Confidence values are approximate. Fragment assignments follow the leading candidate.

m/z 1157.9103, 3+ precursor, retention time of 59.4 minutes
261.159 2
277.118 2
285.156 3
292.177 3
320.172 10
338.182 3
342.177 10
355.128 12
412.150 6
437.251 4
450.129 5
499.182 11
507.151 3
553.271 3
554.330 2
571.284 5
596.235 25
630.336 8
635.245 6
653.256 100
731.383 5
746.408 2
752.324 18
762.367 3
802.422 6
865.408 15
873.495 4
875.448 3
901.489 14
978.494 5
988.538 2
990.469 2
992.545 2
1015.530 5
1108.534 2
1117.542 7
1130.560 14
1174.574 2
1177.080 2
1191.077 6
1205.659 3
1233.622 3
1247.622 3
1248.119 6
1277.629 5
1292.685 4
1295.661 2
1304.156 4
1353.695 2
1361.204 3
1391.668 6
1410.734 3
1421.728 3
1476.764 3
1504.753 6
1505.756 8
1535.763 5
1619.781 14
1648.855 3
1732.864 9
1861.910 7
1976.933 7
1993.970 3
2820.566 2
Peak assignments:
261.159 FI internal
277.118 EF internal
285.156 AVN internal
292.177 a2
320.172 b2
355.128 y3
412.150 y4
450.129 PSGC[Trioxidation]G internal
499.182 y5
596.235 y6
630.336 b6
635.245 y7-H2O
653.256 y7
731.383 b7
752.324 y8
802.422 b8
865.408 y9
873.495 a9
901.489 b9
978.494 y10
1015.530 b10
1108.534 b20-H2O++
1117.542 b20++
1130.560 b11
1191.077 b21++
1247.622 b22++
1248.119 b22++ M+1
1277.629 b12
1304.156 b23++
1391.668 b13
1476.764 a14
1504.753 b14
1505.756 b14 M+1
1619.781 b15
1732.864 b16
1861.910 b17
1976.933 b18
Sequences that fit:
* RYPGGVTAVNDFNLDIEDKEFIILVGPSGC[Trioxidation]GK (90%)
Modifications: trioxidation on C30; Chemical formula: C153H239N39O51S; Calculated mass: 3470.7028 Da; Bonds covered: 24 of 31; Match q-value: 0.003; Observed mass: 3470.709 Da

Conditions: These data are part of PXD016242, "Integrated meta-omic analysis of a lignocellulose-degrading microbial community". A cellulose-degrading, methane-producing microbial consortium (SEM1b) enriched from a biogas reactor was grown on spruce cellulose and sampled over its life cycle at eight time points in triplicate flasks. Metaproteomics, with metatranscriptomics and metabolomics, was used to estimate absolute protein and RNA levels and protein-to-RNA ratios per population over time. Sample conditions: organism: SEM1b microbial consortium (Ruminiclostridium thermocellum, Coprothermobacter proteolyticus, Methanothermobacter thermautotrophicus and others); material: cells from culture; medium: spruce cellulose medium; time: 23 h. Proteolysis: trypsin. Acquisition details: instrument Q Exactive, fragmentation HCD.